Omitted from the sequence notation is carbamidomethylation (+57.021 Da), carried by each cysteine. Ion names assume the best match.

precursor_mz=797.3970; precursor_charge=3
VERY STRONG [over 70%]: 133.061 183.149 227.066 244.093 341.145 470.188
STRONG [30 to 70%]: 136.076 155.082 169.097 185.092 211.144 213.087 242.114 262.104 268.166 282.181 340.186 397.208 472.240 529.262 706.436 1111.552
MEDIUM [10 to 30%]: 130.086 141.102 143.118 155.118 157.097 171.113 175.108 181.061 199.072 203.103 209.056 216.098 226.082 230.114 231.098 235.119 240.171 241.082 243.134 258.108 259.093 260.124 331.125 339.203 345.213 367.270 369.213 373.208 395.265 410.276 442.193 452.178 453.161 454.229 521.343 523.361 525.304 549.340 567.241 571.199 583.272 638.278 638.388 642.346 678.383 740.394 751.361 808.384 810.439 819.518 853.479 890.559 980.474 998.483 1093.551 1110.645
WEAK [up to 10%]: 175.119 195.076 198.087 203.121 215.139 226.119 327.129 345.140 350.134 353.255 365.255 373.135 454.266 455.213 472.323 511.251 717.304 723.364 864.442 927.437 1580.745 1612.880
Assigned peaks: [(133.061, "y1 +N"), (262.104, "y2 +E"), (472.240, "y4 +PL"), (529.262, "y5 +G"), (642.346, "y6 +L"), (810.439, "y8 +PA"), (259.093, "b2 +EE"), (717.304, "b6"), (927.437, "b8 +PL"), (998.483, "b9 +A"), (1580.745, "b14"), (244.093, "y2-18"), (454.229, "y4-18"), (455.213, "y4-17"), (511.251, "y5-18"), (241.082, "b2-18"), (571.199, "b5-18"), (980.474, "b9-18"), (1093.551, "b10-18"), (231.098, "a2"), (268.166, "internal LGP"), (282.181, "internal PLA"), (327.129, "internal ESQ-18"), (331.125, "internal SQD"), (339.203, "internal PALG"), (340.186, "internal PLE"), (341.145, "internal PDQ"), (345.140, "internal ESQ"), (373.135, "internal DQE"), (395.265, "internal PLAL"), (397.208, "internal ALPD"), (410.276, "internal KPLA"), (454.266, "internal DKPL"), (470.188, "internal PDQE"), (549.340, "internal PALGPL"), (567.241, "internal PDQEP"), (638.278, "internal PDQEPA")]
Proposed sequence: EESQDKPLALPDQEPALGPLEN, very high, 99%
PTMs: none
Monoisotopic mass: 2389.1649 Da
Mass error: +1.8 ppm
Explained intensity: 42%
Cleavages seen: 10 of 21
Observed mass: 2389.169 Da
Residues the ladder does not order: S3-K6, P7-L8, L10-E14, P15-A16, P19-L20
Likely also present: TTGIVMDSGDGVTHTVPIYEGYALPHAILR [z=4] - y1 175.119, b2 203.103, b3 260.124, b4 373.208, y4 472.323, y6 706.436, y7 819.518, y8 890.559, y10 1110.645, y14 1612.880

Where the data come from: The origin of the sample is Equus caballus. Recorded for this sample: material: synovial fluid; health: healthy; collection: post mortem, abattoir; extract: ProteoMiner low-abundance protein enrichment, on-bead tryptic digest. The enzyme used for digestion was trypsin. Data were collected on Q Exactive.